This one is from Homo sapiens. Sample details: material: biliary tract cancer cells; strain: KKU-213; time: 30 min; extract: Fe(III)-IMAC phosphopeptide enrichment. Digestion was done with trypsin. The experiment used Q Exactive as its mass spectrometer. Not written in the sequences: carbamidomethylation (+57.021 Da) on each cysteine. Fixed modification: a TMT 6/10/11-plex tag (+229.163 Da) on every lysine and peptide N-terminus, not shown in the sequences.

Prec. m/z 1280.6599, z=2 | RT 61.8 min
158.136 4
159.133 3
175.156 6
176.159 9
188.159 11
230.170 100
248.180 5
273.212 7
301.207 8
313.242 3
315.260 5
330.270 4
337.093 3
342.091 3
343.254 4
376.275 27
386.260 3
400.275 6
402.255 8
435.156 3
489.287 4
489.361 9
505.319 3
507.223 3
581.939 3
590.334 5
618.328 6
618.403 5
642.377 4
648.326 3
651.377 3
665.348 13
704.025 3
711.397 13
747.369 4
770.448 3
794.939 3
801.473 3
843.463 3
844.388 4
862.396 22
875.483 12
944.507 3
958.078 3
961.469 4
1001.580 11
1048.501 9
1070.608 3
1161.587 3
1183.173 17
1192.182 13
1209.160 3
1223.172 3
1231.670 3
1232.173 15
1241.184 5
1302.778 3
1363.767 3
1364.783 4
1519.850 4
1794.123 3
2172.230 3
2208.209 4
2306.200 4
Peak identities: 376.275 [y1 +K] | 505.319 [y2 +E] | 665.348 [y3 +C] | 875.483 [y5 +PI] | 301.207 [b1 +A] | 402.255 [b2 +T] | 489.287 [b3 +S] | 618.328 [b4 +E] | 747.369 [b5 +E] | 862.396 [b6 +D] | 961.469 [b7 +V] | 1048.501 [b8 +S] | 1161.587 [b9 +I] | 648.326 [y3-NH3] | 944.507 [y6-H3PO4] | 844.388 [b6-H2O] | 273.212 [a1] | 590.334 [a4] | 1231.670 [precursor-H3PO4++] | 230.170 [tag ion]
Sequence: ATSEEDVSIKS(+79.97)PICEK [very strong]
Elemental formula: C98[13C]12H186N22[15N]3O39PS | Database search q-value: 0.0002 | Species: Homo sapiens